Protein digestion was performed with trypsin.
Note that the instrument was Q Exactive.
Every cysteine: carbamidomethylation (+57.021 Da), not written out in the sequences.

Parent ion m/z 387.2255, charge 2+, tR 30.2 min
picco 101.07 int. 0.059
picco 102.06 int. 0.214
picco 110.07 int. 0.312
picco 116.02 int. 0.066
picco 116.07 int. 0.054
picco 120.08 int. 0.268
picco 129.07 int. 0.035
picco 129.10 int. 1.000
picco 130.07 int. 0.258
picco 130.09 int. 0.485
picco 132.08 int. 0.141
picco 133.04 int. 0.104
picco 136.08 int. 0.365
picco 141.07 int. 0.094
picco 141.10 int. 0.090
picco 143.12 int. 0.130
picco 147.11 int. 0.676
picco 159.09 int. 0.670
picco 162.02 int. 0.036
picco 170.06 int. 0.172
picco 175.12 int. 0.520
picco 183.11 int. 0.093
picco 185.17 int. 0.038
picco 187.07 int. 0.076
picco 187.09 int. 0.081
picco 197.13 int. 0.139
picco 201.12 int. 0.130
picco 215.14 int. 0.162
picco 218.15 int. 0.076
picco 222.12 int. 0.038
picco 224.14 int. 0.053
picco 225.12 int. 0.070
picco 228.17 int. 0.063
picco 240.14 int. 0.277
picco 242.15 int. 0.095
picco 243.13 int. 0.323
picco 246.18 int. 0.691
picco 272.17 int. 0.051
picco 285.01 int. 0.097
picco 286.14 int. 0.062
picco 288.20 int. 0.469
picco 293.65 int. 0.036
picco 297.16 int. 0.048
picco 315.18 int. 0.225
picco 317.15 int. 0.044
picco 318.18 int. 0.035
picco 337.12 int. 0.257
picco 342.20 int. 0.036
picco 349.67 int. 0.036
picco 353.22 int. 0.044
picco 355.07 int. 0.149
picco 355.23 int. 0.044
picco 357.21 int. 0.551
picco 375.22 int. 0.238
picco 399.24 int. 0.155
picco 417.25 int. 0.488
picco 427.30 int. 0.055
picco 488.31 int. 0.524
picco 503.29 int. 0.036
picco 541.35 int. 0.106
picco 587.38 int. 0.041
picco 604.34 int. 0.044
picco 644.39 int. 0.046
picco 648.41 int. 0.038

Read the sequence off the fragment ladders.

The precursor at m/z 387.2255 with charge 2+ has a neutral mass of 772.436 Da.

y series from the C-terminal end, starting value H2O + H+ (19.018):
y1 147.11: +128.09 = K
y2 246.18: +99.07 = V
y3 375.22: +129.04 = E
y4 488.31: +113.09 = L/I
y5 587.38: +99.07 = V
The gap from the last y ion to the whole peptide (MH+) is 186.06, which corresponds to a mass that would fit W, or A + D, or E + G

b ladder, starting at 1.007 for a proton, read from the N-terminus:
b(n) 187.07: +186.06 = a mass that would fit W, or A + D, or E + G
b(n) 286.14: +99.07 = V

Combined: <gap 186.06>VLEVK. These steps give only the mass of each gap. L is written for L/I.

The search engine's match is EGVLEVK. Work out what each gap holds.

186.06: EG, 186.064 by calculation
Total: 772.433 Da calculated, 772.436 Da from the precursor.

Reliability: confident, 99%
Ion assignments: 102.06 = a1, 129.10 = y1-H2O, 130.09 = y1-NH3, 147.11 = y1, 187.07 = b2, 228.17 = y2-H2O, 246.18 = y2, 286.14 = b3, 342.20 = internal VLE, 357.21 = y3-H2O, 375.22 = y3, 488.31 = y4, 587.38 = y5